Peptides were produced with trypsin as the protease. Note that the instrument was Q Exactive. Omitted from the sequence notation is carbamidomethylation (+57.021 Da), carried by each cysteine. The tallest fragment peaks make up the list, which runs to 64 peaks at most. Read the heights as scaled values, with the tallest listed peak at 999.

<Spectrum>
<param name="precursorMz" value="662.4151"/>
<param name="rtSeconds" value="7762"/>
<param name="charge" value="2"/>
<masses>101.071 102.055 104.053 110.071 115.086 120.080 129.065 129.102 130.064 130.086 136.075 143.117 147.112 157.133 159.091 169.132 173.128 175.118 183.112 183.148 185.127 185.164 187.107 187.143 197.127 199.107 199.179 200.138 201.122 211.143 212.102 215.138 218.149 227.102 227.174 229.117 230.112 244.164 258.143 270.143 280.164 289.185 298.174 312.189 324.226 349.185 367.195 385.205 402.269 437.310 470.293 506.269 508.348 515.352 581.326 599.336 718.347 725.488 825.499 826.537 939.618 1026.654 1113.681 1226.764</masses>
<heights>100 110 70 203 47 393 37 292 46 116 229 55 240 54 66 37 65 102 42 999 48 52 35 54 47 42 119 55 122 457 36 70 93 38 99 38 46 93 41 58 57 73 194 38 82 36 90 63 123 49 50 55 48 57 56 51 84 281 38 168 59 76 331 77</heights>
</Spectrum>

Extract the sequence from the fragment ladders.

The precursor at m/z 662.4151 with charge 2+ has a neutral mass of 1322.816 Da.

Reading from the C-terminal end, the y series starts at water plus a proton (19.018):
y1 147.112: +128.094 = K
y2 218.149: +71.037 = A
y3 289.185: +71.036 = A
y4 402.269: +113.084 = L/I
y5 515.352: +113.083 = L/I
y7 725.488: +210.136 = possibly L/I + P (order not shown)
y8 826.537: +101.049 = T
y9 939.618: +113.081 = L/I
y10 1026.654: +87.036 = S
y11 1113.681: +87.027 = S
y12 1226.764: +113.083 = L/I
Step from the last y ion to MH+: 97.06 = P

Here is the b series, read from the N-terminus and starting from a proton (1.007):
b2 211.143: +210.136 = possibly L/I + P (order not shown)
b3 298.174: +87.031 = S
b4 385.205: +87.031 = S
b6 599.336: +214.131 = possibly L/I + T (order not shown)

That gives PLSSLT[210.136]LLAAK; these steps do not settle the rest. Read L as L or I.

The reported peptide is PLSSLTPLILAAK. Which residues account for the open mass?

PL weighs 210.137, for the gap of 210.136.
Peptide mass: 1322.817 Da (calculated).

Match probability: 0.99
Assignments:
y1	147.112
y2	218.149
y3	289.185
y4	402.269
y5	515.352
y7	725.488
y8	826.537
y9	939.618
y10	1026.654
y11	1113.681
y12	1226.764
b2	211.143
b3	298.174
b4	385.205
b6	599.336
y1-H2O	129.102
y1-NH3	130.086
y2-H2O	200.138
y2-NH3	201.122
b3-H2O	280.164
b4-H2O	367.195
b6-H2O	581.326
a2	183.148
internal-LA-CO	157.133
internal-LA	185.127
internal-LT-CO	187.143
internal-LT-H2O	197.127
internal-TP	199.107
internal-LI-CO	199.179
internal-LT	215.138
internal-LI	227.174
internal-LTP	312.189
internal-PLI	324.226
internal-PLIL	437.310
internal-PLILA	508.348